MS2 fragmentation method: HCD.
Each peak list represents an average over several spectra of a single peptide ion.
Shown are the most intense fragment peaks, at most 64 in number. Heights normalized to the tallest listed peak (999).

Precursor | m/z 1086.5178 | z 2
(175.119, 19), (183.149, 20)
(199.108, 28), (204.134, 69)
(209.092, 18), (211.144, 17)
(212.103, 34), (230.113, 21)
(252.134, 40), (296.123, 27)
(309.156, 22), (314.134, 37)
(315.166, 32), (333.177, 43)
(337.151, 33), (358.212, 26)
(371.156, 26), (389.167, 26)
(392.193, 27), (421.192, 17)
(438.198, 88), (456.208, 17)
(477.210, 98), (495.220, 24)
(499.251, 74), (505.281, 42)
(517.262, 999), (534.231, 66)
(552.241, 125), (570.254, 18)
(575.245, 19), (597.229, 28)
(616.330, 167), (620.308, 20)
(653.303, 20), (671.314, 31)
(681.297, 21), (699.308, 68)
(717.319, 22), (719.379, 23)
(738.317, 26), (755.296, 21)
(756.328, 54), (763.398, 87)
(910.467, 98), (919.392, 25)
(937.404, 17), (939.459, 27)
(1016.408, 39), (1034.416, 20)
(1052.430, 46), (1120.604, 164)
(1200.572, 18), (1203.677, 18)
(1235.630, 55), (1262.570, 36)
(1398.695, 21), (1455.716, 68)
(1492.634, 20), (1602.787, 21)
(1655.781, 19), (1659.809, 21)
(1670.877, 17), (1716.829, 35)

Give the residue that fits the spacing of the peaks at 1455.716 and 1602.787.
The peaks are 147.071 apart, matching phenylalanine (F) with residue mass 147.068.

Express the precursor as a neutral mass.
Evaluating 2 × (m/z − 1.00728) gives 2171.021 Da.

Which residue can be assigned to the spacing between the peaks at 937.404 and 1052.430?
A residue mass of 115.027, that of aspartate (D), matches the observed gap of 115.026.

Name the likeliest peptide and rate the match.
EPAGTGGFGYDPIFFVPSEGK
Match probability: 99%

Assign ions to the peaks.
183.15 internal PI-CO
199.11 a2
204.13 y2
209.09 b2-H2O
211.14 internal PI
212.10 internal AGT-H2O
230.11 internal AGT
296.12 internal PSE-H2O
314.13 internal PSE
315.17 y3-H2O
333.18 y3
337.15 b4-H2O
358.21 internal PIF
371.16 internal PSEG
438.20 b5-H2O
456.21 b5
495.22 b6-H2O
499.25 y5-H2O
505.28 internal PIFF
517.26 y5
552.24 b7-H2O
570.25 b7
616.33 y6
699.31 b8-H2O
717.32 b8
756.33 b9-H2O
763.40 y7
910.47 y8
919.39 b10-H2O
937.40 b10
1034.42 b11-H2O
1052.43 b11
1120.60 y10
1235.63 y11
1262.57 b13
1398.70 y12
1455.72 y13
1602.79 y14
1655.78 b16
1659.81 y15
1716.83 y16

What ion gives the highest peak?
The signal at m/z 517.262 is annotated y5: the last 5 residues (PSEGK), charge 1+.